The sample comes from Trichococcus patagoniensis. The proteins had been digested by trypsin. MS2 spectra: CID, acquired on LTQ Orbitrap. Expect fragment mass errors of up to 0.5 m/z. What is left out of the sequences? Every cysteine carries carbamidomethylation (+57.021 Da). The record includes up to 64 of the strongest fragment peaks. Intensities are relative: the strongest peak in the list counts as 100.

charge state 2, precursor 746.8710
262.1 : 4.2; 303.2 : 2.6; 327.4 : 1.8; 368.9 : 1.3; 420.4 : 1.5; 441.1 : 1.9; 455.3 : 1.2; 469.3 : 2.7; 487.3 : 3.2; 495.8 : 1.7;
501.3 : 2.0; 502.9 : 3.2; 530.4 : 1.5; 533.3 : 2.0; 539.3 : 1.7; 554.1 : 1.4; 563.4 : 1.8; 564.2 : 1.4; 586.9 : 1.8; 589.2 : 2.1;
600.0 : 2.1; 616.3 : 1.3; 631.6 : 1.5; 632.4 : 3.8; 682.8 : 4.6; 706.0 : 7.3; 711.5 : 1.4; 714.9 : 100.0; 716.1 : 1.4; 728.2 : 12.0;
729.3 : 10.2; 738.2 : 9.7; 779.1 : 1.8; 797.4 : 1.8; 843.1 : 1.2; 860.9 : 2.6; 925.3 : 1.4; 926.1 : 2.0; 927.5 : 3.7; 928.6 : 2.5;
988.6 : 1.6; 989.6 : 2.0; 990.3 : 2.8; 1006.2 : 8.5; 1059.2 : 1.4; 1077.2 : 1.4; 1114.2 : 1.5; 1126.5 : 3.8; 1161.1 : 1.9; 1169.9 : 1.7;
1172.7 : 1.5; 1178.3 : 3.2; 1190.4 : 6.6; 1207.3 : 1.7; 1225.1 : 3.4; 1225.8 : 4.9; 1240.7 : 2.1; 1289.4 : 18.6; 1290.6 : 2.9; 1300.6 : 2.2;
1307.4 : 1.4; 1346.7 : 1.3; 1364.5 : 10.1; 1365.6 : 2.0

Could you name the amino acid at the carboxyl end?
That is lysine (K).

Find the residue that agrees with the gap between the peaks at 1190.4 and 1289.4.
The peaks are 99.0 apart, matching valine (V) with residue mass 99.1.

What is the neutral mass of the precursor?
1491.727 Da, found by subtracting 1.00728 from the m/z and multiplying the difference by 2.

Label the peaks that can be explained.
303.2 [y3 +VGK], 502.9 [y5 +SL], 632.4 [y6 +E], 1006.2 [y9 +QVM[+15.9949]], 1178.3 [y11 +GD], 1364.5 [y13 +GE], 682.8 [y13^2], 990.3 [b9], 1190.4 [b11 +SL], 1289.4 [b12 +V], 1365.6 [y13 M+1]

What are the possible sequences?
KGEGDQVM[+15.9949]ESLVGK
Chance of being right: 99%
Not ruled out: -

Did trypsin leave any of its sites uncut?
Yes, 1; the enzyme did not cut after K1.

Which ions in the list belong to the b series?
b9, b11 and b12.

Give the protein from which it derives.
GMP synthase [glutamine-hydrolyzing] (guaA, A0A2T5IMV0), residues 262 to 275.

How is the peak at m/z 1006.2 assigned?
At m/z 1006.2 the ion is y9, which denotes the last 9 residues (QVMESLVGK), charge 1+.